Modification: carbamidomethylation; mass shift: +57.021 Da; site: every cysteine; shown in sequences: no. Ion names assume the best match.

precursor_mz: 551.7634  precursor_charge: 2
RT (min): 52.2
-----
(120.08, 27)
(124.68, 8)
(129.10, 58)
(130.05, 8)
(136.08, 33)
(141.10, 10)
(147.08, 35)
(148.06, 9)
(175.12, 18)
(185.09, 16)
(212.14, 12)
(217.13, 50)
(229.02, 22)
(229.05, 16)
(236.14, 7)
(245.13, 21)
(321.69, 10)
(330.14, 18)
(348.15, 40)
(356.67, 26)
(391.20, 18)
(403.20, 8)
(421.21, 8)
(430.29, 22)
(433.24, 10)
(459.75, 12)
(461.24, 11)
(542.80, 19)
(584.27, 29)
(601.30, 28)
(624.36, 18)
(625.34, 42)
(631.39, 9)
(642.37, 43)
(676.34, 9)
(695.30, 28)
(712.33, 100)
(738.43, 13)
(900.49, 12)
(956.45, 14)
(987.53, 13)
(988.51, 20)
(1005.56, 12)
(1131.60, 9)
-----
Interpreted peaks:
y2 +AG: 147.08
y4 +PF: 391.20
b4: 584.27
b5 +Q: 712.33
b5(2+): 356.67
b7 +PF: 956.45
b3-18: 403.20
b5-17: 695.30
b5-17(2+): 348.15
imm F: 120.08
imm Y: 136.08
First choice: KYEYQPFAG
Est. probability: 99%
Modifications: none
Theoretical neutral mass: 1101.5131 Da
Mass error: -0.8 ppm
Share of listed intensity explained: 38%
Cleavages seen: 3 of 8
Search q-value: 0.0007
Taxon: Homo sapiens
Residues whose order the peaks leave open: K1-Y4, P6-F7, A8-G9

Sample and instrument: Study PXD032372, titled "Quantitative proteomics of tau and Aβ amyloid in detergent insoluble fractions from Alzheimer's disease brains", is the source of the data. organism=Homo sapiens. Conditions of this sample: material: frontal cortex; clinical group: Alzheimer's disease. Protease for the digest: Lys-N. Instrument: Orbitrap Eclipse; fragmentation: HCD.